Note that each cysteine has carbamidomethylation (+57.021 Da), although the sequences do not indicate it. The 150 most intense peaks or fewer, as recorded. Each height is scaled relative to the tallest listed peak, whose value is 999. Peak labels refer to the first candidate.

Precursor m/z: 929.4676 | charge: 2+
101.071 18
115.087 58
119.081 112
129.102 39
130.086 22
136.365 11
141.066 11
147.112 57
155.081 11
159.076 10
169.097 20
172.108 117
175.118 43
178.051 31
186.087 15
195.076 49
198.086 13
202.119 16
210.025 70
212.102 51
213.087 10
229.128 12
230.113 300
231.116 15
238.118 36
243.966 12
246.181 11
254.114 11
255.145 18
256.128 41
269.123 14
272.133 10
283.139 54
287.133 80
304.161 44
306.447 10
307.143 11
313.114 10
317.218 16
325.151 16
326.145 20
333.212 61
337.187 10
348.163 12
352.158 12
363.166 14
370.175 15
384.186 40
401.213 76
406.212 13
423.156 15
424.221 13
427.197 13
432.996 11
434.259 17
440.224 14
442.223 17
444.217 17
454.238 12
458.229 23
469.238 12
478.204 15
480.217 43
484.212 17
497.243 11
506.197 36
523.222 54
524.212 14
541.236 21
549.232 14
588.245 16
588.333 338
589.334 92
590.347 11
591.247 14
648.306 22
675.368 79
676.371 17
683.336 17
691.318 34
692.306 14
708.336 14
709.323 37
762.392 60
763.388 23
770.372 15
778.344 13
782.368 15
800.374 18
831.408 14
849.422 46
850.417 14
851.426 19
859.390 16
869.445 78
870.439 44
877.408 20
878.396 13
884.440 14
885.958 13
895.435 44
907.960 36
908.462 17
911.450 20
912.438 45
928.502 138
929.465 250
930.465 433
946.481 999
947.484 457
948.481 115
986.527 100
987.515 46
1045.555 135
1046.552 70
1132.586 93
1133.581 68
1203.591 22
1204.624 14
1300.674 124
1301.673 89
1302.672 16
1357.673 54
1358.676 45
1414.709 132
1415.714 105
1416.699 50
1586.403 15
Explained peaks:
- 101.07: Imm-Q
- 129.10: y1-H2O
- 130.09: y1-NH3
- 141.07: int(AS-H2O)
- 147.11: y1
- 155.08: int(GP)
- 159.08: int(AS)
- 169.10: int(PA)
- 186.09: int(QG)
- 202.12: a2
- 212.10: b2-H2O
- 213.09: b2-NH3
- 230.11: b2
- 231.12: b2 M+1
- 238.12: int(PAS-H2O)
- 246.18: y2
- 256.13: int(PAS)
- 269.12: b3-H2O
- 272.13: int(GR[+0.9840]G)
- 283.14: int(GGPA)
- 287.13: b3
- 333.21: y3
- 427.20: b4-NH3
- 434.26: y4
- 444.22: b4
- 484.21: b5-NH3
- 541.24: b6-NH3
- 588.33: y6
- 589.33: y6 M+1
- 675.37: y7
- 676.37: y7 M+1
- 708.34: b8-H2O
- 709.32: b8-NH3
- 762.39: y8
- 763.39: y8 M+1
- 831.41: y9-H2O
- 849.42: y9
- 895.44: b10-NH3
- 912.44: b10
- 929.47: p^2+
- 946.48: y10
- 947.48: y10 M+1
- 948.48: y10 M+2
- 1045.56: y11
- 1046.55: y11 M+1
- 1132.59: y12
- 1133.58: y12 M+1
- 1300.67: y14
- 1301.67: y14 M+1
- 1302.67: y14 M+2
- 1357.67: y15
- 1358.68: y15 M+1
- 1414.71: y16
- 1415.71: y16 M+1
ID: TQGR[+0.9840]GGPASVPSSSPGTSVK
ID confidence: almost certain
Mods: citrullination on R4; Molecular formula: C76H128N24O30; Calculated mass: 1856.9228 Da; Mass error: -1.2 ppm; Explained intensity: 65%; Backbone bonds with an ion: 16 of 19; From protein: Cytoplasmic dynein 1 light intermediate chain 2 (DYNC1LI2, O43237); Measured neutral mass: 1856.921 Da

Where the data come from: The sample derives from Homo sapiens. Experimental condition: run type: fraction series; material: post-mortem brain tissue; clinical group: dementia; fraction: ERLIC fraction 07. Proteins were digested with trypsin. MS/MS fragmentation: HCD.